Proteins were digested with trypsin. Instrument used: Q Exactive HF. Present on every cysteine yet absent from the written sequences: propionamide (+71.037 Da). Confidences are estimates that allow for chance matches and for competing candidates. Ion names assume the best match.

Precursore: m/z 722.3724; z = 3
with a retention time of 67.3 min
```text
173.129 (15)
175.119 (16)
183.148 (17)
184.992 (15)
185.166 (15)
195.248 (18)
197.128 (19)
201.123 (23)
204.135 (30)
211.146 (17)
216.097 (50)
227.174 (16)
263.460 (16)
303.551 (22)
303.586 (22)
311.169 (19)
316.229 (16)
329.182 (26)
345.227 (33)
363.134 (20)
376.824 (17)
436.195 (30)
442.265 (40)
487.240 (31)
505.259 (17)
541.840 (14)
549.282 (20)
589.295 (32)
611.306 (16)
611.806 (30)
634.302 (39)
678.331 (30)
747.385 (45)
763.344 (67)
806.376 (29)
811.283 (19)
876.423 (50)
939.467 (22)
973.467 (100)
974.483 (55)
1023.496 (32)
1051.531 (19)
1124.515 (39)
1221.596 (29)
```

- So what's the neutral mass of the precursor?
  2164.095 Da, which is the difference m/z − 1.00728 multiplied by 3.

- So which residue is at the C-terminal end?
  K = lysine.

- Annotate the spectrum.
  y18-NH3²⁺ at 974.483 | y8 at 876.423 | y7 at 747.385 | b4 at 442.265 | y6 at 634.302 | y9 at 1023.496 | y2 at 204.135 | y11 at 1221.596 | b3 at 329.182 | b2 at 201.123 | b3-H2O at 311.169 | y5 at 505.259 | y11²⁺ at 611.306 | a2 at 173.129

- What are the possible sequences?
  1. ISQLLNTSSPTFELEDSVGK [0.99]

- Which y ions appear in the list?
  y2, y5, y6, y7, y8, y9 and y11.

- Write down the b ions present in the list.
  b2, b3 and b4.